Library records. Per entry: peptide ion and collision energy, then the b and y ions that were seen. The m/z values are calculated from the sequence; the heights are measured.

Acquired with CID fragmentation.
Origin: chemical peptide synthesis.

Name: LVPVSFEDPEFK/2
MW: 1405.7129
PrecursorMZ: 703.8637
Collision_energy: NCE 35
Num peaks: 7
520.277 3 y4
597.787 100 y10++
764.346 1 y6
887.451 1 b8
911.415 1 y7
998.447 3 y8
1194.568 7 y10

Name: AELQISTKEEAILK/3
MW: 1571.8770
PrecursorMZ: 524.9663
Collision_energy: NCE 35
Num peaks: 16
201.087 7 b2
314.171 1 b3
442.230 1 b4
444.318 2 y4
466.277 2 y8++
500.769 3 b9++
509.793 6 y9++
555.314 2 b5
566.335 4 y10++
573.361 3 y5
600.809 3 b11++
630.364 8 y11++
657.351 2 b12++
686.906 100 y12++
702.403 2 y6
751.427 6 y13++

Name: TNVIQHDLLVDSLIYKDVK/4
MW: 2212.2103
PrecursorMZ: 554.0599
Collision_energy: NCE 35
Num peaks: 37
216.098 15 b2
246.181 26 y2
315.166 7 b3
383.229 7 y6++
393.892 2 y10+++
404.701 1 b7++
428.250 1 b4
439.771 1 y7++
461.243 4 b8++
469.282 3 y12+++
483.287 5 y8++
489.303 1 y4
517.785 5 b9++
540.800 7 y9++
567.319 5 b10++
590.335 25 y10++
595.996 8 y15+++
618.344 2 b16+++
624.833 3 b11++
633.691 42 y16+++
646.877 13 y11++
652.366 5 y5
656.686 21 b17+++
666.714 100 y17+++
668.349 4 b12++
693.368 3 b6
703.419 5 y12++
704.728 10 y18+++
724.891 3 b13++
760.932 4 y13++
765.451 2 y6
781.433 3 b14++
829.462 4 y14++
878.535 8 y7
893.491 3 y15++
921.479 2 b8
1034.563 2 b9

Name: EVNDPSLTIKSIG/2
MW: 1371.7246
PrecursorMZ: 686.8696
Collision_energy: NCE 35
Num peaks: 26
229.118 5 b2
276.155 5 y3
343.161 7 b3
404.250 40 y4
409.753 4 y8++
458.188 35 b4
515.793 9 y10++
517.334 29 y5
549.295 5 b10++
555.241 13 b5
572.814 38 y11++
592.812 36 b11++
618.382 64 y6
622.348 20 y12++
642.273 24 b6
649.354 67 b12++
731.466 15 y7
755.357 31 b7
818.498 13 y8
856.405 16 b8
915.551 100 y9
969.489 31 b9
1030.578 18 y10
1097.584 13 b10
1144.621 36 y11
1184.616 20 b11

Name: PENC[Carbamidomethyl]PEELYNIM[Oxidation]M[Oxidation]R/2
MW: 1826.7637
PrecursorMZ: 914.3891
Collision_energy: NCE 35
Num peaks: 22
322.154 12 y2
341.146 19 b3
469.190 31 y3
501.176 38 b4
582.274 19 y4
664.305 12 y10++
696.317 44 y5
727.272 19 b6
744.320 25 y11++
801.341 19 y12++
856.314 25 b7
859.380 62 y6
969.398 25 b8
972.464 38 y7
1101.507 31 y8
1132.462 19 b9
1230.549 12 y9
1246.505 6 b10
1327.602 100 y10
1359.589 19 b11
1487.633 12 y11
1653.659 12 b13

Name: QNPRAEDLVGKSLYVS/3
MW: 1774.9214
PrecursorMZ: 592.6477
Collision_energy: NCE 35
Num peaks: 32
205.118 3 y2
243.109 3 b2
348.700 1 y6++
368.182 4 y3
406.188 2 b7++
426.745 4 y8++
462.730 12 b8++
481.266 5 y4
483.287 7 y9++
496.263 3 b4
512.265 29 b9++
540.800 15 y10++
567.300 11 b5
568.298 9 y5
604.823 1 b11++
605.322 3 y11++
640.840 2 y12++
648.339 16 b12++
696.393 9 y6
704.881 13 b13++
718.891 1 y13++
753.414 30 y7
767.417 24 y14++
786.412 77 b14++
811.369 2 b7
824.439 2 y15++
835.947 100 b15++
852.483 8 y8
924.453 6 b8
965.567 5 y9
1023.522 4 b9
1080.594 2 y10

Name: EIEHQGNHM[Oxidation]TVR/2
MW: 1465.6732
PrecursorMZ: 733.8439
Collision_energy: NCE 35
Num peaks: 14
375.235 14 y3
509.235 21 b4
522.270 7 y4
548.259 100 y9++
612.781 43 y10++
637.294 43 b5
659.329 21 y5
669.323 21 y11++
694.315 29 b6
808.358 14 b7
830.394 86 y7
945.417 7 b8
958.452 64 y8
1292.569 21 b11

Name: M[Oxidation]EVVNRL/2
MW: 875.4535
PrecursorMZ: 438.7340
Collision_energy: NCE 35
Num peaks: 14
132.102 8 y1
251.161 3 y4++
277.085 35 b2
288.203 7 y2
365.216 23 y6++
373.187 50 b6++
376.154 72 b3
402.246 43 y3
475.222 12 b4
501.314 100 y4
589.265 3 b5
600.383 72 y5
729.425 8 y6
745.366 22 b6

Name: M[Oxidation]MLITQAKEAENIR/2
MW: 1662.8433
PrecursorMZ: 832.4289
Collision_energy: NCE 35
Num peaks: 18
279.083 20 b2
392.167 60 b3
402.246 20 y3
505.251 10 b4
531.289 10 y4
580.307 20 y10++
602.326 50 y5
636.849 20 y11++
693.391 40 y12++
731.368 60 y6
805.395 20 b7
859.463 40 y7
930.500 60 y8
1058.559 30 y9
1062.532 20 b9
1159.607 100 y10
1262.612 10 b11
1272.691 40 y11

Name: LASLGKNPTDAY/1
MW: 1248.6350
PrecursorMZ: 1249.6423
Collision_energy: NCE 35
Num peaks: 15
385.245 3 b4
442.266 4 b5
566.246 9 y5
570.361 17 b6
680.289 10 y6
684.404 74 b7
781.457 3 b8
808.384 10 y7
865.405 27 y8
882.504 8 b9
978.489 16 y9
997.531 100 b10
1065.521 34 y10
1068.568 100 b11
1136.558 3 y11

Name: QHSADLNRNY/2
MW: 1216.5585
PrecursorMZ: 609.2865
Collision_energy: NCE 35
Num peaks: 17
266.125 19 b2
296.124 10 y2
353.157 16 b3
424.194 13 b4
452.225 29 y3
461.728 3 b8++
518.750 35 b9++
539.221 19 b5
545.257 16 y9++
566.268 45 y4
652.305 6 b6
679.352 90 y5
766.348 10 b7
794.379 58 y6
865.416 55 y7
922.449 6 b8
952.448 100 y8